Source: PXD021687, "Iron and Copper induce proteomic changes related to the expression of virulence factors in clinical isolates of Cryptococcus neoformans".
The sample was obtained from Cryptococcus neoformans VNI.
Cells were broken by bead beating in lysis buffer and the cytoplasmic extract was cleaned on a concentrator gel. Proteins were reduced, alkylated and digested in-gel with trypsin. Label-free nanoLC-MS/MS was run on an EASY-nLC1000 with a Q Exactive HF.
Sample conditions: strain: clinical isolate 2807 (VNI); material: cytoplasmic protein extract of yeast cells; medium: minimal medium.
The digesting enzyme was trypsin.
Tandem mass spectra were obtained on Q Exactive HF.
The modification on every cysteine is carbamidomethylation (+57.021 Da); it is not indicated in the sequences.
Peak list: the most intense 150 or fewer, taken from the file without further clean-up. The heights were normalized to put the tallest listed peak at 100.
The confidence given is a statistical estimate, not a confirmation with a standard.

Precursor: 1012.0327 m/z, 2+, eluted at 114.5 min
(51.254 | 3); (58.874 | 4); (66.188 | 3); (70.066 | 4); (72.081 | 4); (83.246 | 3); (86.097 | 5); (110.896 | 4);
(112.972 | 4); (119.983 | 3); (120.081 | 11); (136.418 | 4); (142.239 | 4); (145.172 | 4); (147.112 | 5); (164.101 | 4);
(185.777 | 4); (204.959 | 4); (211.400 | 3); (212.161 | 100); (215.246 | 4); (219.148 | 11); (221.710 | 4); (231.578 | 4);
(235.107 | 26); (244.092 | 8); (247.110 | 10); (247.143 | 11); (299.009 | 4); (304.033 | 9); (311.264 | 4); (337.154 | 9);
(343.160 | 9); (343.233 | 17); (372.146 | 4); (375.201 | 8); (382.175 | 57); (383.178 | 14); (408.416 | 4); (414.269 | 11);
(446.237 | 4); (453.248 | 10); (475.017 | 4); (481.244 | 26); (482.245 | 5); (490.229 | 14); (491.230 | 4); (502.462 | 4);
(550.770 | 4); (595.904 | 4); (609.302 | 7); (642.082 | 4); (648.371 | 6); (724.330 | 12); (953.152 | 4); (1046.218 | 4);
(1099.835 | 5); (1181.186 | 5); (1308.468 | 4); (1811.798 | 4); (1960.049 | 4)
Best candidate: AYFVQDPSTPGVLSFAPVK (prob. 99%)
Modified residues: none
Calculated monoisotopic mass: 2022.0462 Da
Precursor error: +2.3 ppm
Share of listed intensity explained: 47%
Cleavages seen: 9 of 18
From protein: N-acetyltransferase domain-containing protein (CNAG_02047, J9VMR4)
Taxon: Cryptococcus neoformans
Neutral mass: 2022.051 Da
Peaks accounted for:
147.11	y1
343.23	y3
414.27	y4
648.37	y6
235.11	b2
382.18	b3
481.24	b4
609.30	b5
724.33	b6
453.25	a4
343.16	internal VQD
375.20	internal FVQ
490.23	internal FVQD
70.07	Imm-P
72.08	Imm-V
86.10	Imm-L/I
120.08	Imm-F
383.18	b3 iso1
482.25	b4 iso1
491.23	internal FVQD iso1